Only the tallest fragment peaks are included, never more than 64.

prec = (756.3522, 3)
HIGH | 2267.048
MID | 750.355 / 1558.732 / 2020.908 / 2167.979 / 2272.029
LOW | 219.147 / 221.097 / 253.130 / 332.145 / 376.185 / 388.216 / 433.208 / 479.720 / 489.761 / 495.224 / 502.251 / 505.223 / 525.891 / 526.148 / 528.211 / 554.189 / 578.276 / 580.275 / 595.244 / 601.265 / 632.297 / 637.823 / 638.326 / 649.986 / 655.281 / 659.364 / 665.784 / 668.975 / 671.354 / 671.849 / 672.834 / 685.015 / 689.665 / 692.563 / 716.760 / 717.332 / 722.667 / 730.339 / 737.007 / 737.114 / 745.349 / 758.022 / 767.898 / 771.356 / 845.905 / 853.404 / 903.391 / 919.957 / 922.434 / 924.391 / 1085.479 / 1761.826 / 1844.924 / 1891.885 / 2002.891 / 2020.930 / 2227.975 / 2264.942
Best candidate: not identified
Neutral mass: 2266.035 Da

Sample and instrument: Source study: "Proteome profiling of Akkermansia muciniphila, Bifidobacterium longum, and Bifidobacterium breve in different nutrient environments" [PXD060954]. organism=Akkermansia muciniphila ATCC BAA-835. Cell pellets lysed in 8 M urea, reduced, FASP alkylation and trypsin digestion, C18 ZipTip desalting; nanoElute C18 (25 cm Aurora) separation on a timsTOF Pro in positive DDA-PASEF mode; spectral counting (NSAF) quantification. Conditions of this sample: strain: ATCC BAA-835; treatment: monoculture; medium: BHI base medium; material: cell pellet; time: 24 h. The sample was digested using trypsin. Instrument = timsTOF Pro.